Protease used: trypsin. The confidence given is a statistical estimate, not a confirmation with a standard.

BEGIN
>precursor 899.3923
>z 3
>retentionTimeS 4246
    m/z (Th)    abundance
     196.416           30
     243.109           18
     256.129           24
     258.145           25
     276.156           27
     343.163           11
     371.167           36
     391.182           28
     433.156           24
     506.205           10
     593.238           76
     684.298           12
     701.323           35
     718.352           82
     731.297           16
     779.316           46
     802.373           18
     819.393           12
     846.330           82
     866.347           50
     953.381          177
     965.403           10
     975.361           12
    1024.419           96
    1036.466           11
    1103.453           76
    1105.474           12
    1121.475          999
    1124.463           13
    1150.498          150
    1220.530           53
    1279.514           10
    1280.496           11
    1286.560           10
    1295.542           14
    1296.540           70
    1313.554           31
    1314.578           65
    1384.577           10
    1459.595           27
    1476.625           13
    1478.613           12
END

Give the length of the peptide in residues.
Residues: 24.

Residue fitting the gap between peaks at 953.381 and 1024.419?
The spacing of 71.038 matches alanine (A), whose residue mass is 71.037.

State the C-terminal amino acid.
Lysine, K.

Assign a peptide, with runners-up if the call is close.
NAGFTNITSEDYYVPASSWSDDEK (confidence 99%)

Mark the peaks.
276.156 y2; 391.182 y3; 506.205 y4; 593.238 y5; 779.316 y6; 866.347 y7; 953.381 y8; 1024.419 y9; 1121.475 y10; 1220.530 y11; 243.109 b3; 718.352 b7; 819.393 b8; 1150.498 b11; 1313.554 b12; 1476.625 b13; 258.145 y2-H2O; 1103.453 y10-H2O; 701.323 b7-NH3; 802.373 b8-NH3; 1295.542 b12-H2O; 1296.540 b12-NH3; 1459.595 b13-NH3; 256.129 int(PAS); 343.163 int(PASS); 433.156 int(TSED)

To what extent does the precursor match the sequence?
The error is -0.4 ppm, given a calculated m/z of 899.3927.